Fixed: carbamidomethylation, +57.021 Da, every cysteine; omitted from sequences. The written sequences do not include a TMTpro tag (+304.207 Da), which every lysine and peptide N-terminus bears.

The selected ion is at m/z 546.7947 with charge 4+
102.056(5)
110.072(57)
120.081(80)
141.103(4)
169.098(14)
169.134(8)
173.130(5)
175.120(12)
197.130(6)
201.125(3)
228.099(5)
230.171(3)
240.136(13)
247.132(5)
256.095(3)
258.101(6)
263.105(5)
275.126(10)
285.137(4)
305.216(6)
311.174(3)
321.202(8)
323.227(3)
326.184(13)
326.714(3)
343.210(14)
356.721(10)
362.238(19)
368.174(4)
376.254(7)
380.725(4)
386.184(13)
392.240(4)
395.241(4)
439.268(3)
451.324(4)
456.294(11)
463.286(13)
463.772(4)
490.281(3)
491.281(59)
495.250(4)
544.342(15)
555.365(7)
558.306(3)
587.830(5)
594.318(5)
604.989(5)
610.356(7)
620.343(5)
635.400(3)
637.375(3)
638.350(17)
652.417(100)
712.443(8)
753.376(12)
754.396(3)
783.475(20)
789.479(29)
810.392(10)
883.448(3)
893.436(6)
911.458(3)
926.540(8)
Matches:
1. GEFDGTVTFHHPVLPAR (0.99)
Calculated monoisotopic mass: 2183.1448 Da
Precursor error: +2.2 ppm
Share of listed intensity explained: 80%
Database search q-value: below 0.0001
Species: Mus musculus
Precursor neutral mass: 2183.150 Da
Order taken from the database: T8-F9, P15-A16
Assigned peaks: [(102.056, "imm(E)"), (110.072, "imm(H)"), (120.081, "imm(F)"), (141.103, "internal-PA-CO"), (169.098, "internal-PA"), (169.134, "internal-PV-CO"), (173.130, "internal-TV-CO"), (175.120, "y1"), (197.130, "internal-PV"), (201.125, "internal-TV"), (247.132, "internal-HH-CO"), (263.105, "internal-FD"), (275.126, "internal-HH"), (285.137, "internal-FH"), (305.216, "tag ion"), (326.184, "y3-NH3"), (326.714, "y6++"), (343.210, "y3"), (362.238, "b1"), (368.174, "internal-TFH-H2O"), (386.184, "internal-TFH"), (395.241, "y7++"), (439.268, "y4-NH3"), (456.294, "y4"), (463.286, "a2"), (463.772, "y8++"), (491.281, "b2"), (555.365, "y5"), (587.830, "y10++"), (610.356, "a3"), (620.343, "b3-H2O"), (638.350, "b3"), (652.417, "y6"), (753.376, "b4"), (789.479, "y7"), (810.392, "b5"), (883.448, "a6"), (893.436, "b6-H2O"), (911.458, "b6"), (926.540, "y8")]

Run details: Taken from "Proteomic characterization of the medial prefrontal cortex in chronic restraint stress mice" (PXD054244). The origin of the sample is Mus musculus. Experimental condition: material: medial prefrontal cortex. Peptides were generated by digestion with trypsin. Instrument used: Orbitrap Fusion Lumos.